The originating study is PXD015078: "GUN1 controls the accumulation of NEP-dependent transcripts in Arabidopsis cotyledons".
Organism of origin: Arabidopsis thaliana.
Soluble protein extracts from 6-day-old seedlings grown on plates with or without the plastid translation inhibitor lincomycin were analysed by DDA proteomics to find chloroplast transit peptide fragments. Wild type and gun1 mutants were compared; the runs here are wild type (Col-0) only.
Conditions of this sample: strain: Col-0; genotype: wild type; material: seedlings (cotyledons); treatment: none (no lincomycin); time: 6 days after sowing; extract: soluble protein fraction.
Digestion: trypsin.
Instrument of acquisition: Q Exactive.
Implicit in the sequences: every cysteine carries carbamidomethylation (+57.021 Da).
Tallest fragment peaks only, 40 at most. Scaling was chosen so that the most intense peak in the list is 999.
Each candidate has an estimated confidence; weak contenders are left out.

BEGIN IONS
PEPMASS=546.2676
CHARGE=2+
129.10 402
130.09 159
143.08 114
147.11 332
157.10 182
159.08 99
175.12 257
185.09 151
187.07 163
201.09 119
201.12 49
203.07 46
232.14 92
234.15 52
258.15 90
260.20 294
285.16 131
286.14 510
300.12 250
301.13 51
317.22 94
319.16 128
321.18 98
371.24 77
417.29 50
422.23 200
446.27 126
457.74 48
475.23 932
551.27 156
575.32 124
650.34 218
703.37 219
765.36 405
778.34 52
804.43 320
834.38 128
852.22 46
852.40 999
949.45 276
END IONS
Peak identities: 147.11 y1; 234.15 y2; 321.18 y3; 422.23 y4; 551.27 y5; 650.34 y6; 765.36 y7; 852.40 y8; 949.45 y9; 475.23 y9²⁺; 143.08 b2; 129.10 y1-H2O; 130.09 y1-NH3; 834.38 y8-H2O; 157.10 PS-CO internal; 185.09 PS internal; 203.07 SD internal; 300.12 PSD internal
Sequence: AAPSDVETSSK, 0.99
Modified residues: none; Molecular formula: C44H74N12O20; Precursor mass error: +5.9 ppm; Explained intensity: 62%; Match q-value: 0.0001; Measured neutral mass: 1090.521 Da; Residues whose order the peaks leave open: none